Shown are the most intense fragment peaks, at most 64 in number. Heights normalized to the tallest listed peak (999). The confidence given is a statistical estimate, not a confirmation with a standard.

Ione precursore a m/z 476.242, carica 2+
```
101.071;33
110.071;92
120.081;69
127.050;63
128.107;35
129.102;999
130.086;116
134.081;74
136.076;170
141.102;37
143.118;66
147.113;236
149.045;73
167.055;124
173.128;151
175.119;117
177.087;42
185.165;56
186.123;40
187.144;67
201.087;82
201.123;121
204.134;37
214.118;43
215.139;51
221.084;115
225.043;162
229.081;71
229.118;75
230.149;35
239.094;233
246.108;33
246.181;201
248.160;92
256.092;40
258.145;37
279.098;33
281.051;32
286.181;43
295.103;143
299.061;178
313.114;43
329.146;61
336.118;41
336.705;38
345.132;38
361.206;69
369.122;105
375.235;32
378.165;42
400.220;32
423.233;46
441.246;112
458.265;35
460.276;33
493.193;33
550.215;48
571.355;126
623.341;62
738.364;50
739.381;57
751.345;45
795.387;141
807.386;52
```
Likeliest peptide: (cam)-VGDYVDVK [85%]
Elemental formula: C42H66N10O15 | Calculated mass: 950.4709 Da | Share of listed intensity explained: 40% | Bonds covered: 7 of 7 | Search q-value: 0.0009 | Residues whose order the peaks leave open: none
Interpreted peaks:
```
101.071;33 unassigned
110.071;92 unassigned
120.081;69 unassigned
127.050;63 unassigned
128.107;35 unassigned
129.102;999 a1
130.086;116 y1-NH3
134.081;74 unassigned
136.076;170 immonium Y
141.102;37 unassigned
143.118;66 unassigned
147.113;236 y1
149.045;73 unassigned
167.055;124 unassigned
173.128;151 unassigned
175.119;117 unassigned
177.087;42 unassigned
185.165;56 unassigned
186.123;40 a2
187.144;67 unassigned
201.087;82 unassigned
201.123;121 unassigned
204.134;37 unassigned
214.118;43 b2
215.139;51 unassigned
221.084;115 unassigned
225.043;162 unassigned
229.081;71 unassigned
229.118;75 unassigned
230.149;35 unassigned
239.094;233 unassigned
246.108;33 unassigned
246.181;201 y2
248.160;92 unassigned
256.092;40 unassigned
258.145;37 unassigned
279.098;33 unassigned
281.051;32 unassigned
286.181;43 unassigned
295.103;143 unassigned
299.061;178 unassigned
313.114;43 unassigned
329.146;61 b3
336.118;41 internal GDY
336.705;38 unassigned
345.132;38 unassigned
361.206;69 y3
369.122;105 unassigned
375.235;32 unassigned
378.165;42 internal DYV
400.220;32 unassigned
423.233;46 unassigned
441.246;112 unassigned
458.265;35 unassigned
460.276;33 y4
493.193;33 internal DYVD
550.215;48 unassigned
571.355;126 unassigned
623.341;62 y5
738.364;50 y6
739.381;57 unassigned
751.345;45 unassigned
795.387;141 y7
807.386;52 unassigned
```

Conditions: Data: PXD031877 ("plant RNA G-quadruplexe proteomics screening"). Origin (species): Arabidopsis thaliana. Conditions of this sample: material: 7-day-old seedling lysate. Peptides were produced with trypsin as the protease. The mass spectrometer used for acquisition was Q Exactive HF-X.